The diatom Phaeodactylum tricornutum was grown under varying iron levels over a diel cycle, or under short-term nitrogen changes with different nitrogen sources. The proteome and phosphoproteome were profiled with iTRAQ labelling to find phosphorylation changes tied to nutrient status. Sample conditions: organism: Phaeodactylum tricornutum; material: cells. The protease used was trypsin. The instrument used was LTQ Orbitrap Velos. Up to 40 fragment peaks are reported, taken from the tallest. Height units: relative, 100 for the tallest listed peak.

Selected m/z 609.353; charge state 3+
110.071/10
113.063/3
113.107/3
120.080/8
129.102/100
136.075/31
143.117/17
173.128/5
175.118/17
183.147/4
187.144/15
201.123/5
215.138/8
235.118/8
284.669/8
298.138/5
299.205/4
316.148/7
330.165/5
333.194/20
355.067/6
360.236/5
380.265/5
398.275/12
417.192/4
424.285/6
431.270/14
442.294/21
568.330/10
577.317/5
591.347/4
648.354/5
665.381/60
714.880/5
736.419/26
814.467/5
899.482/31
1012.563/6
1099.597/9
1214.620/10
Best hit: GLKVTLDSLYAPHAGKR, 0.90
Formula: C82H136N24O23
Theoretical neutral mass: 1825.0210 Da
Bonds covered: 12 of 16
Order not shown by the fragments: G1-K3, T5-L6, G15-K16
Fragment assignments:
immonium H 110.071
immonium Y 136.075
a2 143.117
int VT-CO 173.128
y1 175.118
int TL-CO 187.144
int VT 201.123
int TL 215.138
int PH 235.118
y5 2+ 284.669
int LDS-H2O 298.138
b3 299.205
int LDS 316.148
int TLD 330.165
y6 2+ 333.194
y3 360.236
b4-H2O 380.265
b4 398.275
y4 431.270
y5 568.330
y6-NH3 648.354
y6 665.381
y13 2+ 714.880
y7 736.419
b8 814.467
y8 899.482
y9 1012.563
y10 1099.597
y11 1214.620